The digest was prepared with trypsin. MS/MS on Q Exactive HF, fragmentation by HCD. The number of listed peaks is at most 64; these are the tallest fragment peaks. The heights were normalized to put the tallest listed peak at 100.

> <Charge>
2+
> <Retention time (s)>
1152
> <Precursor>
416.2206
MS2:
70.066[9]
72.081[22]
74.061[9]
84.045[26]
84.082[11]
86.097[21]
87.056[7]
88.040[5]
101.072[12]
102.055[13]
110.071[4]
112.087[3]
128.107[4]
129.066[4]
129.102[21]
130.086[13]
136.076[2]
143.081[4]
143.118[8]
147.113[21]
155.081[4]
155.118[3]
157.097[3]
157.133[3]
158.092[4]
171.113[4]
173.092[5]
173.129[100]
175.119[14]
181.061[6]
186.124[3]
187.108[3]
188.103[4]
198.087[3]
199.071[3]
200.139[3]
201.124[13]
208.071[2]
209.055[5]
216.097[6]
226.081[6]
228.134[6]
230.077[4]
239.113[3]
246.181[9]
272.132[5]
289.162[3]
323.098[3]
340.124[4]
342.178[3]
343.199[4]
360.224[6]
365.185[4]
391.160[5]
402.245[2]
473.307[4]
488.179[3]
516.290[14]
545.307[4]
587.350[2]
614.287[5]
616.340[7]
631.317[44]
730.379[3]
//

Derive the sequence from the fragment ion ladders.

The precursor has m/z 416.2206 and charge 2+, which gives a neutral mass of 830.427 Da.

Take water plus a proton (19.018) as the start and read the y series from the C-terminus:
y1 175.119: +156.101 = R
y2 289.162: +114.043 = N
y3 402.245: +113.083 = L/I
y4 516.290: +114.045 = N
y5 631.317: +115.027 = D
y6 730.379: +99.062 = V
From the end of the y ladder to the whole peptide (MH+): 101.05 = T

Matched peptide: TVDNLNR. Calculated mass: 830.425 Da. The steps do not tell L from I, so the letters chosen there are not shown by the ladders.

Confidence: 99%
Interpreted peaks:
m/z 72.081: imm(V)
m/z 74.061: a1+
m/z 86.097: imm(L/I)
m/z 87.056: imm(N)
m/z 88.040: imm(D)
m/z 112.087: imm(R-NH3)
m/z 158.092: y1-NH3+
m/z 173.129: a2+
m/z 175.119: y1+
m/z 200.139: internal NL-CO
m/z 201.124: b2+
m/z 228.134: internal NL
m/z 230.077: internal DN
m/z 289.162: y2+
m/z 342.178: internal NLN
m/z 402.245: y3+
m/z 516.290: y4+
m/z 614.287: y5-NH3+
m/z 631.317: y5+
m/z 730.379: y6+